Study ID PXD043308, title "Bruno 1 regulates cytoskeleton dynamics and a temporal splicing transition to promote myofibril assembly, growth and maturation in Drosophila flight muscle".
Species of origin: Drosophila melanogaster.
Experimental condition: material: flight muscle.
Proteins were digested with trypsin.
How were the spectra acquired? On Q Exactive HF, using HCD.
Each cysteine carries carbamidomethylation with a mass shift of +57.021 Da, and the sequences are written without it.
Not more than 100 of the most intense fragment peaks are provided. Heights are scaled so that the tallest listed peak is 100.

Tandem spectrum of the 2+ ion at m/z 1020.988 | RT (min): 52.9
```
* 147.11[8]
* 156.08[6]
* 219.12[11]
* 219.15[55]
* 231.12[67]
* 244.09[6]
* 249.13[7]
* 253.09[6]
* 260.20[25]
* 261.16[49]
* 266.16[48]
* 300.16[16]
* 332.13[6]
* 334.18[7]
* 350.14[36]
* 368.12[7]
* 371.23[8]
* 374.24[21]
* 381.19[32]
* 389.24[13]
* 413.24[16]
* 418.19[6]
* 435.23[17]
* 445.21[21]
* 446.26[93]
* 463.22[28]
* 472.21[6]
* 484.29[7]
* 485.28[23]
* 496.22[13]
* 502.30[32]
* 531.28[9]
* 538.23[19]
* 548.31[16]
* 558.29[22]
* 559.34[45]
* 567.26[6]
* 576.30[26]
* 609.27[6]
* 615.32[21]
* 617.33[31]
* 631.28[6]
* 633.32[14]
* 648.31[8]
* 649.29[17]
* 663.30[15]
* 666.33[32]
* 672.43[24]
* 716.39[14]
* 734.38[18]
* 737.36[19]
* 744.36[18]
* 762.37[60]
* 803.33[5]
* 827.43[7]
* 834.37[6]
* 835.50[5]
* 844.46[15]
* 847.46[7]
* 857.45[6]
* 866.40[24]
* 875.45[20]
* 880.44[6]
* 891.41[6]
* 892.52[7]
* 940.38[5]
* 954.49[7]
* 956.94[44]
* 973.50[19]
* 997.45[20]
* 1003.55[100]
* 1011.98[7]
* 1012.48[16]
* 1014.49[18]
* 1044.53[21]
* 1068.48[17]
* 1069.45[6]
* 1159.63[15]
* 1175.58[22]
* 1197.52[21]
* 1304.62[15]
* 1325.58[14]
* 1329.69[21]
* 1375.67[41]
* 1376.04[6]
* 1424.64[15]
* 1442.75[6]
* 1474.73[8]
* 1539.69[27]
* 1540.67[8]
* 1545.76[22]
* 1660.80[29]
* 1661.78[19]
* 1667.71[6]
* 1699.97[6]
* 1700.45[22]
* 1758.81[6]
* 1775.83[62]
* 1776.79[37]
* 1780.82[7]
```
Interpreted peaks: y16 1775.83, y2 261.16, b2 266.16, y17++ 956.94, y12 1375.67, y4 502.30, b6 666.33, b3 381.19, y5 617.33, y15 1660.80, b14 1539.69, b8 866.40, y4-NH3 485.28, y14 1545.76, y10 1175.58, y9 1044.53, b11 1197.52, y3 374.24, b9 997.45, b7 737.36, y8 973.50, b10 1068.48, b6-NH3 649.29, internal VAE 300.16, precursor-NH3++ 1012.48, b12++ 663.30, y7 844.46, b13 1424.64, y11 1304.62, y6 716.39, b12 1325.58, b4 496.22, y13 1474.73, y1 147.11, b6-H2O 648.31, internal HN[+0.9840]D 368.12, y4-H2O 484.29, b16 1780.82, y7-NH3 827.43, precursor-H2O++ 1011.98, b2-NH3 249.13, internal EQVD 472.21, internal DQ 244.09, b5 567.26, b15++ 834.37, y16-NH3 1758.81, internal AEM 332.13, internal HN[+0.9840] 253.09
Plausible peptides:
* KHN[+0.9840]DAVAEMAEQVDQLNK	very high, 99%
PTMs: deamidation on N3 | Share of listed intensity explained: 46% | Bond coverage: 17 of 17 | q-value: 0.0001 | Observed mass: 2039.961 Da | Order not shown by the fragments: none